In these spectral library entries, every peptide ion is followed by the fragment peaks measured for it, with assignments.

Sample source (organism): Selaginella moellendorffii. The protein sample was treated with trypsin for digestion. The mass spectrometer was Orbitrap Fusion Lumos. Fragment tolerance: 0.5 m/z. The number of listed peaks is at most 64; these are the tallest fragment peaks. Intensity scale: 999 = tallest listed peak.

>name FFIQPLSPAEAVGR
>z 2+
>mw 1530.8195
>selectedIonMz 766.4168
# MZ | height | Annotation
267.21 | 48 | 
295.25 | 85 | b2
402.39 | 20 | y4
408.35 | 73 | b3
409.27 | 22 | b3 M+1
425.47 | 24 | 
499.00 | 47 | y10²⁺
536.45 | 125 | b4
537.43 | 20 | b4 M+1
553.92 | 59 | 
554.52 | 36 | 
563.07 | 64 | y11²⁺
567.75 | 34 | 
568.59 | 28 | 
596.50 | 34 | 
602.48 | 22 | y6
619.62 | 56 | y12²⁺
627.17 | 28 | 
636.17 | 154 | 
637.04 | 23 | 
692.72 | 22 | 
699.60 | 147 | y7
700.58 | 33 | y7 M+1
703.64 | 18 | 
709.67 | 19 | 
716.59 | 43 | 
717.58 | 75 | 
734.60 | 20 | 
744.37 | 18 | 
746.57 | 50 | b6
747.56 | 70 | 
748.70 | 84 | 
749.54 | 22 | 
753.94 | 25 | 
754.63 | 37 | 
756.88 | 72 | 
757.75 | 78 | precursor-H2O²⁺
786.61 | 94 | y8
787.53 | 26 | y8 M+1
797.61 | 18 | 
798.71 | 21 | 
815.63 | 28 | b7-H2O
833.67 | 50 | b7
845.64 | 34 | 
846.63 | 19 | 
899.70 | 36 | y9
960.74 | 80 | 
961.68 | 60 | 
962.80 | 18 | 
996.82 | 999 | y10
997.78 | 408 | y10 M+1
998.80 | 51 | 
1026.50 | 22 | 
1107.75 | 24 | y11-NH3
1123.77 | 85 | 
1124.79 | 151 | y11
1125.77 | 61 | y11 M+1
1144.83 | 17 | 
1191.82 | 25 | 
1270.86 | 74 | 
1271.85 | 70 | 
1301.03 | 23 | 
1356.94 | 20 | 
1357.91 | 23 | b13
Posterior probability: 99%

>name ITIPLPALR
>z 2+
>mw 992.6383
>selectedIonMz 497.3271
# MZ | height | Annotation
197.25 | 30 | b2-H2O
215.20 | 25 | b2
265.22 | 32 | 
310.27 | 310 | b3-H2O
311.28 | 34 | 
319.30 | 11 | 
328.28 | 37 | b3
332.38 | 17 | 
333.96 | 36 | y6²⁺
360.97 | 11 | 
378.63 | 11 | 
384.34 | 16 | 
390.49 | 249 | y7²⁺
396.18 | 10 | 
398.90 | 14 | 
411.23 | 11 | 
451.32 | 17 | 
456.55 | 22 | y4
457.35 | 11 | 
462.03 | 13 | 
463.23 | 12 | 
472.66 | 11 | 
476.21 | 29 | 
477.54 | 21 | 
479.40 | 80 | 
480.31 | 29 | 
483.32 | 21 | 
485.78 | 33 | 
486.81 | 15 | 
487.66 | 26 | 
488.54 | 220 | precursor-H2O²⁺
489.36 | 13 | 
491.03 | 25 | 
521.50 | 10 | 
538.32 | 13 | 
552.00 | 13 | 
559.25 | 19 | 
569.50 | 17 | 
602.99 | 14 | 
611.89 | 12 | 
624.80 | 16 | 
632.27 | 13 | 
639.11 | 11 | 
646.22 | 12 | 
666.58 | 999 | y6
667.58 | 390 | y6 M+1
668.64 | 17 | 
672.67 | 13 | 
690.16 | 11 | 
749.57 | 12 | 
773.64 | 10 | 
779.69 | 95 | y7
780.67 | 57 | y7 M+1
827.59 | 37 | 
880.81 | 16 | 
Posterior probability: 99%

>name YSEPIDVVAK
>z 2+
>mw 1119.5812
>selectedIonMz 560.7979
# MZ | height | Annotation
223.17 | 27 | a2
233.12 | 61 | b2-H2O
251.09 | 77 | 
317.27 | 52 | y3
345.19 | 55 | 
346.23 | 119 | 
361.23 | 47 | 
362.20 | 220 | b3-H2O
363.27 | 33 | 
371.41 | 26 | y7²⁺
380.30 | 100 | b3
416.44 | 66 | y4
426.92 | 32 | 
435.98 | 47 | 
481.35 | 26 | 
482.57 | 32 | 
493.47 | 52 | 
494.31 | 32 | 
506.02 | 27 | 
517.42 | 37 | 
522.86 | 26 | 
524.44 | 29 | 
531.44 | 92 | y5
533.50 | 59 | 
534.52 | 46 | 
535.45 | 57 | 
536.45 | 48 | 
538.28 | 32 | 
539.08 | 37 | 
540.25 | 59 | 
542.46 | 143 | 
543.57 | 141 | 
545.68 | 56 | 
547.69 | 30 | 
548.52 | 70 | 
549.43 | 41 | 
551.21 | 139 | 
552.07 | 448 | precursor-H2O²⁺
552.93 | 39 | 
554.24 | 76 | 
626.10 | 139 | 
644.60 | 35 | y6
649.32 | 28 | 
669.23 | 41 | 
673.53 | 95 | 
682.35 | 42 | 
683.20 | 47 | 
687.26 | 37 | 
688.53 | 27 | 
705.59 | 37 | 
723.56 | 26 | y7-H2O
731.70 | 33 | 
739.70 | 309 | 
740.55 | 53 | 
741.60 | 999 | y7
742.60 | 361 | y7 M+1
743.40 | 33 | 
771.59 | 63 | 
777.58 | 29 | 
870.66 | 348 | y8
871.64 | 151 | y8 M+1
907.59 | 33 | 
957.75 | 87 | y9
958.79 | 45 | y9 M+1
Posterior probability: 99%

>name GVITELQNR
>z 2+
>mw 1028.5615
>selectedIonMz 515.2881
# MZ | height | Annotation
225.24 | 38 | 
270.27 | 135 | b3
289.23 | 142 | y2
371.30 | 174 | b4
372.33 | 69 | 
393.14 | 48 | 
399.40 | 35 | y3-H2O
400.41 | 40 | 
417.31 | 283 | y3
418.30 | 53 | y3 M+1
428.59 | 82 | 
429.54 | 27 | 
437.49 | 839 | y7²⁺
450.41 | 39 | 
472.52 | 25 | 
480.34 | 35 | 
482.44 | 177 | b5-H2O
483.39 | 50 | b5-H2O M+1
484.41 | 26 | 
493.05 | 42 | 
495.52 | 24 | 
497.28 | 50 | 
498.25 | 309 | 
499.38 | 192 | 
500.38 | 336 | b5
501.34 | 68 | b5 M+1
502.41 | 29 | 
503.32 | 30 | 
505.67 | 116 | 
506.69 | 915 | precursor-H2O²⁺
507.43 | 140 | 
508.67 | 24 | 
529.40 | 197 | 
530.42 | 733 | y4
531.39 | 214 | y4 M+1
532.38 | 31 | 
585.46 | 27 | a6
595.57 | 59 | 
596.49 | 30 | 
613.56 | 245 | b6
614.56 | 74 | b6 M+1
628.48 | 74 | 
629.45 | 95 | 
630.49 | 51 | 
641.70 | 26 | 
649.68 | 29 | 
659.52 | 380 | y5
660.51 | 90 | y5 M+1
686.20 | 30 | 
687.23 | 26 | 
724.58 | 26 | b7-NH3
735.48 | 32 | 
741.58 | 197 | b7
742.52 | 117 | 
743.52 | 39 | 
760.54 | 999 | y6
761.55 | 301 | y6 M+1
762.48 | 30 | 
770.54 | 29 | 
781.70 | 34 | 
855.70 | 49 | 
856.62 | 34 | 
873.71 | 175 | y7
874.69 | 57 | y7 M+1
Posterior probability: 99%